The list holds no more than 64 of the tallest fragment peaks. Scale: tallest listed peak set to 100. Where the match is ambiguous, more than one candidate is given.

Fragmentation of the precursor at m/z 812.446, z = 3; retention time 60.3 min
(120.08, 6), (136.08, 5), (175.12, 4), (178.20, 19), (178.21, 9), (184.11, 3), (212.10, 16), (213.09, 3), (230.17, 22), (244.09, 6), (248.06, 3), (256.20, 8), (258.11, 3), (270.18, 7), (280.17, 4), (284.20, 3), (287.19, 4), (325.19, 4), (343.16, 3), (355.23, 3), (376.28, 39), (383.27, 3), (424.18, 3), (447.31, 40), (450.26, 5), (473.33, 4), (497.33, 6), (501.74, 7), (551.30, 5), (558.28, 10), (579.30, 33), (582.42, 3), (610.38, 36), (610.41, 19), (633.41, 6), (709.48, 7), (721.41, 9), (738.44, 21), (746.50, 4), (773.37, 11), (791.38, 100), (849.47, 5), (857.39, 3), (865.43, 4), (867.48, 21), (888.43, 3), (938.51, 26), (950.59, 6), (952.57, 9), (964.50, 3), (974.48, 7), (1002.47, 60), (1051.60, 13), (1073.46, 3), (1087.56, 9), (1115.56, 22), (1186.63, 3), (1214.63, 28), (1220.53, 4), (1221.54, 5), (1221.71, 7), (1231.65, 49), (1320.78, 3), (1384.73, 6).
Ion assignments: y1 +K(tmt) = 376.28 | y2 +A = 447.31 | y3 +Y = 610.38 | y4 +Q = 738.44 | y5 +E = 867.48 | y6 +A = 938.51 | y7 +L = 1051.60 | y8 +K(ac) = 1221.71 | y9 +V = 1320.78 | b1 +(tmt)-G = 287.19 | b2 +Y = 450.26 | b3 +E = 579.30 | b5 +PD = 791.38 | b6 +P = 888.43 | b7 +N = 1002.47 | b8 +I = 1115.56 | b9 +V = 1214.63 | b10 +K(ac) = 1384.73 | y4-NH3 = 721.41 | b5-H2O = 773.37 | a3 = 551.30 | a7 = 974.48 | a8 = 1087.56 | a9 = 1186.63 | int(PN-CO) = 184.11 | int(PN) = 212.10 | int(PD) = 213.09 | int(K(ac)L-CO) = 256.20 | int(EQ) = 258.11 | int(VK(ac)) = 270.18 | int(K(ac)L) = 284.20 | int(PNI) = 325.19 | int(K(ac)LA) = 355.23 | int(IVK(ac)) = 383.27 | int(PDPN) = 424.18 | imm. Y = 136.08 | whole tag = 230.17
Sequence: (tmt)-GYEPDPNIVK(ac)LAEQYAK(tmt)
Assignment confidence: 90%
Molecular formula: C106[13C]8H177N23[15N]2O33 | Calculated monoisotopic mass: 2434.3150 Da | Protein: Ornithine transcarbamylase, mitochondrial (Otc, P11725) | Location: 222-238 | Precursor neutral mass: 2434.316 Da | Order taken from the database: P4-D5

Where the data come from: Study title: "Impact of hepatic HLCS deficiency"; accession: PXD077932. The biological source of the sample is Mus musculus. Sample conditions: run type: fraction series; material: liver; genotype: Hlcs floxed; time: 24 h fasted; tmt mix: eGFP-injected control and iCre-injected Hlcs liver knockout; fraction: 1. The sample was digested using trypsin. MS instrument: Orbitrap Fusion Lumos | fragmentation: HCD.